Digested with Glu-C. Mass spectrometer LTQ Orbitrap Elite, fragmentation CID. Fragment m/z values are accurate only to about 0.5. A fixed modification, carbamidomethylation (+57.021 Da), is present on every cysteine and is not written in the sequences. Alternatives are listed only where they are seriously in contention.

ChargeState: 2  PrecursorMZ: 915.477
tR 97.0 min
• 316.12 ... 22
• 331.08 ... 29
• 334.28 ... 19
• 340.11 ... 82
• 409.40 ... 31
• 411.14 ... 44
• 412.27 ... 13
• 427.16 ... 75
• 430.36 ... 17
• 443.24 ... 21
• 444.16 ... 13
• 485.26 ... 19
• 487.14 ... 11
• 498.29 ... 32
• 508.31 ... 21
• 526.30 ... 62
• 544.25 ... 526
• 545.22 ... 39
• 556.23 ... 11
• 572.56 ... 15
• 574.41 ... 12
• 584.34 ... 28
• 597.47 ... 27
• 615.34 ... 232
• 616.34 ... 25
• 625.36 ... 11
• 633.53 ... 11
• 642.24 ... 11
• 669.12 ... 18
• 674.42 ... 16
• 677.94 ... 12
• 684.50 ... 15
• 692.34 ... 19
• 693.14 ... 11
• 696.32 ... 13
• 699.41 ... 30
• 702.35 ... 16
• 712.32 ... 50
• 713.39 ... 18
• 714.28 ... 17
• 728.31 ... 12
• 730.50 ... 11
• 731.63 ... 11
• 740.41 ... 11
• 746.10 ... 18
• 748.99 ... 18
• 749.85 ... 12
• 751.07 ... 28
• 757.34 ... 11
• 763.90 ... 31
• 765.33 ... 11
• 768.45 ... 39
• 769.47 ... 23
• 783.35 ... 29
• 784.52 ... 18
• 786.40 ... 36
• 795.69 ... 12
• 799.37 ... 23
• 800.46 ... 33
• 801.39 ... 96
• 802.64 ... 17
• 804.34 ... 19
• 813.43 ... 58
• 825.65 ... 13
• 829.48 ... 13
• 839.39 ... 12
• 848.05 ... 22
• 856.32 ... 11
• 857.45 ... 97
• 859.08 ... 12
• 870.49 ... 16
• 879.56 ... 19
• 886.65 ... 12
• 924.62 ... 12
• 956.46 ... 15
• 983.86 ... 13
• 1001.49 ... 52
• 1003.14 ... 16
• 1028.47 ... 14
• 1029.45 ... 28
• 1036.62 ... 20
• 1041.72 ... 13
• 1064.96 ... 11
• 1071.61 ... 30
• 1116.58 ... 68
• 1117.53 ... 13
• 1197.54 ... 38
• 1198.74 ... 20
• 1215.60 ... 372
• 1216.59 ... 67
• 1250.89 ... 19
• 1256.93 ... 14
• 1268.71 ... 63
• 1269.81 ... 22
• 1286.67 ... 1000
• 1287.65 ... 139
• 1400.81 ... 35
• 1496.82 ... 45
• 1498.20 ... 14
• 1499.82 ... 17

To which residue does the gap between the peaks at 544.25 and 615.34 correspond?
The difference is 71.09, which corresponds to alanine (A), residue mass 71.04.

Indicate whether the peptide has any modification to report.
No modifications to list.

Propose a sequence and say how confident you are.
SQDVGSKVISDVAPLESV
Assignment confidence: 99%

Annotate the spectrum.
- 544.25: y5+
- 615.34: y6+
- 1029.45: y10+
- 1400.81: y14+
- 331.08: b3+
- 801.39: b8+
- 1001.49: b10+
- 1116.58: b11+
- 1215.60: b12+
- 1286.67: b13+
- 1496.82: b15+
- 813.43: b16++
- 316.12: y3-H2O+
- 526.30: y5-H2O+
- 783.35: b8-H2O+
- 1197.54: b12-H2O+
- 1268.71: b13-H2O+
- 545.22: y5+ isotope
- 616.34: y6+ isotope
- 784.52: b8-H2O+ isotope
- 1117.53: b11+ isotope
- 1216.59: b12+ isotope
- 1269.81: b13-H2O+ isotope
- 1287.65: b13+ isotope